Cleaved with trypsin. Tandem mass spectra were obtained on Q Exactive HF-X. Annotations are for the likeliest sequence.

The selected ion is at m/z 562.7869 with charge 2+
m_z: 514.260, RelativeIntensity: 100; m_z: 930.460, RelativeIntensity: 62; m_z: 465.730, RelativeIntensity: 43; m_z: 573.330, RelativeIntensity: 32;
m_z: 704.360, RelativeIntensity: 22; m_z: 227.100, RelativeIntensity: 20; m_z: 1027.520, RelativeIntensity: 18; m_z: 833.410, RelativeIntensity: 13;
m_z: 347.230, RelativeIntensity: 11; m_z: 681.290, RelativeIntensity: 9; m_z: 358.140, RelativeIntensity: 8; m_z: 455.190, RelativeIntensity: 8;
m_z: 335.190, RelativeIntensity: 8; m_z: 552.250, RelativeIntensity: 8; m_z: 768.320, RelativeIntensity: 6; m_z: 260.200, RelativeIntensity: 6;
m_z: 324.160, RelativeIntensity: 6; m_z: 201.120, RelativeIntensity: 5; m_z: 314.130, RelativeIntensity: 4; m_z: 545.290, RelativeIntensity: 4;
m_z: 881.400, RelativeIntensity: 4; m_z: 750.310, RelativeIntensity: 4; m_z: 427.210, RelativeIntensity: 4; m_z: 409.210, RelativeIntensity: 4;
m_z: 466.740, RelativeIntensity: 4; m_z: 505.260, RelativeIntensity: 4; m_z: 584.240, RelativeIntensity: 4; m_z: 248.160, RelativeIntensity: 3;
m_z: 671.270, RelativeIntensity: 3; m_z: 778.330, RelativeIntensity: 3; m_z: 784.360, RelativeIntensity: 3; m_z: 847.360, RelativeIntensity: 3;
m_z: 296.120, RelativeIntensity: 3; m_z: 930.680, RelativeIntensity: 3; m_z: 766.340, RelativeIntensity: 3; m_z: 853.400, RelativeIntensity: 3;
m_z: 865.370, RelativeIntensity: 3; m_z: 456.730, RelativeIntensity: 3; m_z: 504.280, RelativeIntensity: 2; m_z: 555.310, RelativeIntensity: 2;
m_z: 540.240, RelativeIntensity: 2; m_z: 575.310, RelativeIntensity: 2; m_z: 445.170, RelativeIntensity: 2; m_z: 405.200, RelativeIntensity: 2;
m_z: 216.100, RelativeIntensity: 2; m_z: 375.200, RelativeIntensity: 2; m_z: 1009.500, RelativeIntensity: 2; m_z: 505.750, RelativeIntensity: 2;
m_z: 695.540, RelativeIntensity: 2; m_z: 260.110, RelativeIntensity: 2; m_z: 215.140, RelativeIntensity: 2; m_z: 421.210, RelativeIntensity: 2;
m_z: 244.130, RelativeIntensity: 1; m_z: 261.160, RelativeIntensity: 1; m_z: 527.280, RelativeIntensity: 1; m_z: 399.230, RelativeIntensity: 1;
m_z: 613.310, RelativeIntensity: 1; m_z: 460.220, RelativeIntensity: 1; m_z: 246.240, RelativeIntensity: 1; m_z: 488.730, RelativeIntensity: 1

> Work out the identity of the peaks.
- 260.200: y2
- 347.230: y3
- 573.330: y5
- 704.360: y6
- 833.410: y7
- 930.460: y8
- 465.730: y8^2
- 1027.520: y9
- 514.260: y9^2
- 421.210: b4
- 552.250: b5
- 778.330: b7
- 865.370: b8
- 555.310: y5-18
- 456.730: y8-18^2
- 1009.500: y9-18
- 505.260: y9-18^2
- 505.750: y9-17^2
- 847.360: b8-18
- 584.240: int(PEMPE)
- 671.270: int(PEMPES)
- 681.290: int(PPEMPE)

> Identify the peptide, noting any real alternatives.
PPPEMPESLK
Estimated probability: 0.99

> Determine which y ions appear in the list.
y2, y3, y5, y6, y7, y8 and y9.

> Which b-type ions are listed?
b4, b5, b7 and b8.

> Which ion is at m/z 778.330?
The annotation at m/z 778.330 is b7, which stands for the first 7 residues (PPPEMPE), charge 1+.